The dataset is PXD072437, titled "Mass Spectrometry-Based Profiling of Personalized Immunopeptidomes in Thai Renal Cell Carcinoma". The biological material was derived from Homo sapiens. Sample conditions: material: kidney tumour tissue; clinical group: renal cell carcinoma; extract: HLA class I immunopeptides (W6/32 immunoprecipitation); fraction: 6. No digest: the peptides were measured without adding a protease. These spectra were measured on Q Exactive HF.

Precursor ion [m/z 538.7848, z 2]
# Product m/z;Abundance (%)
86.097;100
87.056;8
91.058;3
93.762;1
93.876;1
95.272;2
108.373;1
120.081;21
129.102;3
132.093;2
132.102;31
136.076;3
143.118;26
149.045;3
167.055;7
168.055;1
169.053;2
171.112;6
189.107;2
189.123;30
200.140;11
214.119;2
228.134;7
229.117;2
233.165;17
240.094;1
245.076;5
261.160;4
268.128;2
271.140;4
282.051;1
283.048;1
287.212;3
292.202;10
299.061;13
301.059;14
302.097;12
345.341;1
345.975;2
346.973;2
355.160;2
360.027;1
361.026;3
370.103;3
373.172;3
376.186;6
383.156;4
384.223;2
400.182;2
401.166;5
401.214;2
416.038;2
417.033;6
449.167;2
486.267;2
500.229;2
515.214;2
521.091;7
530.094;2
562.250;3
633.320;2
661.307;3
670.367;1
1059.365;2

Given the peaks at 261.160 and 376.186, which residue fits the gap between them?
Difference 115.026, in line with aspartate (D) (residue mass 115.027).

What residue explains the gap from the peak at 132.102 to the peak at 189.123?
A gap of 57.021 fits glycine (G), residue mass 57.021.

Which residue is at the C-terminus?
Leucine or isoleucine, L/I.

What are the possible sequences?
FIDEGVNIGL (99%)

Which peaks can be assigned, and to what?
y1 (132.102); y2 (189.123); b2 (261.160); b3 (376.186); b5 (562.250); y2-H2O (171.112); a2 (233.165); int. NI-CO (200.140); int. VN (214.119); int. NI (228.134); int. ID (229.117); int. DE (245.076); int. GVN (271.140); int. DEG (302.097); int. GVNI (384.223); int. EGVN (400.182); int. DEGV (401.166); imm. L/I (86.097); imm. N (87.056); imm. F (120.081)

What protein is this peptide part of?
Serine hydroxymethyltransferase, mitochondrial (SHMT2, P34897), residues 447 to 456.

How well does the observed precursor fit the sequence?
Calc. m/z 538.7848, error +0.1 ppm.